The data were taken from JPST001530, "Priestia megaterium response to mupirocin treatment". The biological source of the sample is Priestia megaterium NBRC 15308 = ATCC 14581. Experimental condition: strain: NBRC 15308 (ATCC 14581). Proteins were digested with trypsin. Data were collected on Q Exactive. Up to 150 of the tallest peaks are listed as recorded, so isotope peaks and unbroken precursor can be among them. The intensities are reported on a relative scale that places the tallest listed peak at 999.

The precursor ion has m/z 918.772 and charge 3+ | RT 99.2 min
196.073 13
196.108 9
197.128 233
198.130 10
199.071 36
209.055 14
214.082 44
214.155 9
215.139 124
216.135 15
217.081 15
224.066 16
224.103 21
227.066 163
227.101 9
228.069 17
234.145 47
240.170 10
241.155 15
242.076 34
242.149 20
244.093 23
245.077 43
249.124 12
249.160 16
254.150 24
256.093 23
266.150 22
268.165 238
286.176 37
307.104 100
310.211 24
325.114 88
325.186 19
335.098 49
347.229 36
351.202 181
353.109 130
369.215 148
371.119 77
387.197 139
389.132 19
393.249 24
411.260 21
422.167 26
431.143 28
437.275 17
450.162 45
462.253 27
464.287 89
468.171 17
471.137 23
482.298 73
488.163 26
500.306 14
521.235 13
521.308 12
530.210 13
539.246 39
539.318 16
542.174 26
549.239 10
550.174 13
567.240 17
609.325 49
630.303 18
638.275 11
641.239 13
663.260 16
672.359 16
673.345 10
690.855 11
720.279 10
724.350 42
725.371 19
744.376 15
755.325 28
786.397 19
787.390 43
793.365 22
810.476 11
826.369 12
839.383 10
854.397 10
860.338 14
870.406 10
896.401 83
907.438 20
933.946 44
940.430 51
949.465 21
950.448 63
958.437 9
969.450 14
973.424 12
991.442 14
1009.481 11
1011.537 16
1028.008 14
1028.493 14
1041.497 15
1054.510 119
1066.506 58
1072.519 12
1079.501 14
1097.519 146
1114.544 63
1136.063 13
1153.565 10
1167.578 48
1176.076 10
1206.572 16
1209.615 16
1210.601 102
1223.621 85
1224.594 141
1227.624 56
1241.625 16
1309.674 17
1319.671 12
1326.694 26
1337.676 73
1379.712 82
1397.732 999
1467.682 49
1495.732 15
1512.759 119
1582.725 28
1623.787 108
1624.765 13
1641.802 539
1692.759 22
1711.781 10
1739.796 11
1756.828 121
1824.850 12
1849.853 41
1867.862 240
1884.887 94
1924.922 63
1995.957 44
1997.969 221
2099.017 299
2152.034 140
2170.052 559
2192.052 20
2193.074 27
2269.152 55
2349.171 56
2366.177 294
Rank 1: EDGSPVATIQDEDAVIFYNFRPDR
Confidence: high, 99%
Modified residues: none | Monoisotopic mass: 2753.2933 Da | Explained intensity: 65% | Bond coverage: 14 of 23 | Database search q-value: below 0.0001 | Species: Priestia megaterium | Measured neutral mass: 2753.294 Da | Residues whose order the peaks leave open: E1-D2, G3-S4, P5-V6, F17-R21, P22-R24
What each peak is: 1397.732 y11, 2170.052 y18, 1641.802 y13, 2099.017 y17, 2366.177 y20, 1867.862 y15-NH3, 268.165 int PVA, 197.128 int PV, 1997.969 y16, 227.066 b2-H2O, 369.215 int PVAT, 1097.519 y8-NH3, 2152.034 y18-H2O, 387.197 y3, 1756.828 y14, 1512.759 y12, 1623.787 y13-H2O, 1210.601 y9-NH3, 1884.887 y15, 1379.712 y11-H2O, 371.119 b4-H2O, 482.298 int PVATI, 950.448 y7-NH3, 1114.544 y8, 1227.624 y9, 933.946 y15-H2O++, 787.390 y6-NH3, 245.077 b2, 286.176 int ATI, 431.143 int DEDA, 488.163 int QDED, 1326.694 y10, 244.093 int QD, 949.465 y7-H2O, 242.149 int IQ, 786.397 y6-H2O, 389.132 b4, 1309.674 y10-NH3, 567.240 b6-H2O, 468.171 b5-H2O, 228.069 b2-H2O iso1, 1209.615 y9-H2O, 672.359 y5-H2O, 1041.497 y17-NH3++, 217.081 a2, 1495.732 y12-NH3, 1624.765 y13-NH3, 1739.796 y14-NH3, 638.275 b7-H2O, 690.855 y11-NH3++, 198.130 int PV iso1, 673.345 y5-NH3, 214.155 int IQ-CO
Likely also present: TIITALGTGIGDDFDISK (2+), giving 215.139 b2, 234.145 y2, 347.229 y3, 462.253 y4, 500.306 b5, 609.325 y5, 724.350 y6, 839.383 y7, 896.401 y8, 1009.481 y9, 1066.506 y10